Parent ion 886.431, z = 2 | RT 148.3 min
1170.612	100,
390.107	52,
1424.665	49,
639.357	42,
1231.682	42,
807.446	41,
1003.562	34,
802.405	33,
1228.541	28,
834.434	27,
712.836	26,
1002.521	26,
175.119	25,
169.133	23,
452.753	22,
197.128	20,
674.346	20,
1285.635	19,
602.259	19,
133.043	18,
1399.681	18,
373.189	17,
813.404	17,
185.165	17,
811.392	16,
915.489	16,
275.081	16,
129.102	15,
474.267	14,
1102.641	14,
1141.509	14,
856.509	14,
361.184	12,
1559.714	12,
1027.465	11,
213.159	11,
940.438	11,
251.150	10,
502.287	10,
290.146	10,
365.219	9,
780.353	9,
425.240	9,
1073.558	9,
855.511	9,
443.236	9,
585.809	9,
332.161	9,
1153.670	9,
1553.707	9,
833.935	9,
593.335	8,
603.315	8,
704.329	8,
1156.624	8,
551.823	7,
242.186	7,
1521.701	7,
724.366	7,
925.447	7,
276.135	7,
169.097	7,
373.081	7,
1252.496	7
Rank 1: LVC(cam)NDPASIQAELADR
Certainty: highly likely
Alternative assignments: none
Mods: carbamidomethylation on C3; Calculated monoisotopic mass: 1770.8570 Da; Matched intensity: 42%; Bond coverage: 14 of 15; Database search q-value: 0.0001
Annotation:
* 133.043 = C(cam) immonium
* 175.119 = y1
* 185.165 = a2
* 213.159 = b2
* 290.146 = y2
* 361.184 = y3
* 373.189 = b3
* 390.107 = internal C(cam)ND
* 474.267 = y4
* 585.809 = y11²⁺
* 602.259 = b5
* 603.315 = y5
* 674.346 = y6
* 780.353 = y14²⁺
* 802.405 = y7
* 915.489 = y8
* 1002.521 = y9
* 1073.558 = y10
* 1170.612 = y11
* 1285.635 = y12
* 1399.681 = y13
* 1559.714 = y14

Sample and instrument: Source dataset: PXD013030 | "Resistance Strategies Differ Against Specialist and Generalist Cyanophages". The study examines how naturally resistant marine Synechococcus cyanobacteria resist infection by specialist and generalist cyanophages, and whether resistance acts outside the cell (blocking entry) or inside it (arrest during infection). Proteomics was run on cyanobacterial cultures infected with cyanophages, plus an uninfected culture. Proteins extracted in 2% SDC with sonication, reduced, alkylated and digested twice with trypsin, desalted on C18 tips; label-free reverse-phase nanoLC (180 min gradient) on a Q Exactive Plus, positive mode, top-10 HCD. The sample: organism: Synechococcus; treatment: cyanophage infection. Digestion: trypsin. Tandem mass spectra were obtained by HCD.